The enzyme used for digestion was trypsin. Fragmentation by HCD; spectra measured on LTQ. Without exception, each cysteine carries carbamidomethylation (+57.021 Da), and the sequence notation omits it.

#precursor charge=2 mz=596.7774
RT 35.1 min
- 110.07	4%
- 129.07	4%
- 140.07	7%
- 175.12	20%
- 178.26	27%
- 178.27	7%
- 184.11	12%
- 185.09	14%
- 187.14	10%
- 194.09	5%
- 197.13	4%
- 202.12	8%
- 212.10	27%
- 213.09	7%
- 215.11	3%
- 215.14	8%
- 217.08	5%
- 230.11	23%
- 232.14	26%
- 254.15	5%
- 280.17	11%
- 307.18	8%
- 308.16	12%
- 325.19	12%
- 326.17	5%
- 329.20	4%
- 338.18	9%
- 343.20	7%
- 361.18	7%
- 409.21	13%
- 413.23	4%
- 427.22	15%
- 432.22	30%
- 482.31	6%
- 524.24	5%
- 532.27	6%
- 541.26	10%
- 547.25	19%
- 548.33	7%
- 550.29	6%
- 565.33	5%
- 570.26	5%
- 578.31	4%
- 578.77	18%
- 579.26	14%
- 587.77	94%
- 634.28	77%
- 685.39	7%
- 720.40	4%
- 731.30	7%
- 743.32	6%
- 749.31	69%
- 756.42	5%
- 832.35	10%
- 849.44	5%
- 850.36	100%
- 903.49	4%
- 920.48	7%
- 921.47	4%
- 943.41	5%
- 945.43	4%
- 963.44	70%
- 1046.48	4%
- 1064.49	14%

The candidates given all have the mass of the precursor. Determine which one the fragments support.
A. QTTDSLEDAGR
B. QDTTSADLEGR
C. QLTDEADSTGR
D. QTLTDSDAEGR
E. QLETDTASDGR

Answer: D, QTLTDSDAEGR. b and y ions with a match: 6 for A, 4 for B, 5 for C, 12 for D and 3 for E.

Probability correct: 99%
Marked peaks: 175.12 y1; 187.14 int. TL-CO; 197.13 int. TL-H2O; 202.12 a2; 212.10 b2-H2O; 213.09 b2-NH3; 215.11 y2-NH3; 215.14 int. TL; 217.08 int. TD; 230.11 b2; 232.14 y2; 325.19 b3-H2O; 326.17 b3-NH3; 343.20 b3; 361.18 y3; 427.22 b4-NH3; 432.22 y4; 524.24 y10-NH3++; 541.26 b5-H2O; 547.25 y5; 587.77 precursor-H2O++; 634.28 y6; 731.30 y7-H2O; 743.32 b7-H2O; 749.31 y7; 832.35 y8-H2O; 850.36 y8; 943.41 b9-H2O; 945.43 y9-H2O; 963.44 y9; 1046.48 y10-H2O; 1064.49 y10
Looks chimeric with: ASLAEAVHHTR (2+), giving 413.23 y3; 550.29 y4; 720.40 y6; 849.44 y7; 920.48 y8